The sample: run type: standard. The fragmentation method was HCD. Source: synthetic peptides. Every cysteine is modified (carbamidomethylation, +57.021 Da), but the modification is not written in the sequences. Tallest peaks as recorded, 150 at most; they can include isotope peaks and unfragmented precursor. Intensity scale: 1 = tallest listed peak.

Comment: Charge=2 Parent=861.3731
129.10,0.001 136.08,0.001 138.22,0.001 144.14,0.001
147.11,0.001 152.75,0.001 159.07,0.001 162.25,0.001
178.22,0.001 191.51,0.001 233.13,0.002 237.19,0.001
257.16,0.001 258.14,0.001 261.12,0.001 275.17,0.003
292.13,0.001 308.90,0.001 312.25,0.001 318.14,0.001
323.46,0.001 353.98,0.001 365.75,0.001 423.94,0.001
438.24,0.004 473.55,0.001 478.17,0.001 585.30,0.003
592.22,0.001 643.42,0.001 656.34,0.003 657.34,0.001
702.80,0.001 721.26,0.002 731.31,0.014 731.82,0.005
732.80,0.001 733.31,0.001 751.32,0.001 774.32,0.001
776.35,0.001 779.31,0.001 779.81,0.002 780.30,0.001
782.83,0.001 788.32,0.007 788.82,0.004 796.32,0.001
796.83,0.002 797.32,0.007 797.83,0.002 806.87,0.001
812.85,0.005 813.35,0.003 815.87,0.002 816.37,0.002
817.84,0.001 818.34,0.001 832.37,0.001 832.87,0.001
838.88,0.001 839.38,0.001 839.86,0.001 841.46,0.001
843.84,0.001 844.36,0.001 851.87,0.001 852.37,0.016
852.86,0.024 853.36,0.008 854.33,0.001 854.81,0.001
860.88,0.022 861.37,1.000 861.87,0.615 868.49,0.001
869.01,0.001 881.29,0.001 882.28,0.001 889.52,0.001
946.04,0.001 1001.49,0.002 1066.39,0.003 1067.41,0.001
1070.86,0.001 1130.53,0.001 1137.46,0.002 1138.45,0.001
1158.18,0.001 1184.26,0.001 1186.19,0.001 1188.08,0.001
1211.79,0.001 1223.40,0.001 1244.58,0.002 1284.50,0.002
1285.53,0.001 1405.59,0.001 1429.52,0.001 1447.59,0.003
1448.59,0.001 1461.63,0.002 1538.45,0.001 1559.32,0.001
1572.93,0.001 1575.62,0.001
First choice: PYGCNECGKAFYQK
Confidence: 99%
Modifications: only the fixed ones; Calculated mass: 1720.7338 Da; Mass error: -1.2 ppm; Stretches of unproven order: G8-K9
Matched peaks: 147.11 y1, 275.17 y2, 438.24 y3, 585.30 y4, 656.34 y5, 841.46 y7, 1001.49 y8, 1130.53 y9, 1244.58 y10, 702.80 y11^2+, 1461.63 y12, 731.31 y12^2+, 812.85 y13^2+, 261.12 b2, 318.14 b3, 478.17 b4, 592.22 b5, 721.26 b6, 881.29 b7, 1066.39 b9, 1137.46 b10, 1284.50 b11, 1447.59 b12, 1575.62 b13, 788.32 b13^2+, 129.10 y1-H2O, 257.16 y2-H2O, 258.14 y2-NH3, 779.31 b13-H2O^2+, 779.81 b13-NH3^2+, 233.13 a2, 852.37 prec-H2O^2+, 852.86 prec-NH3^2+, 861.37 prec^2+, 292.13 internal-YQ, 136.08 imm Y, 657.34 y5 iso1, 731.82 y12^2+ iso1, 788.82 b13^2+ iso1, 813.35 y13^2+ iso1, 853.36 prec-NH3^2+ iso1, 861.87 prec^2+ iso1, 1138.45 b10 iso1, 1448.59 b12 iso1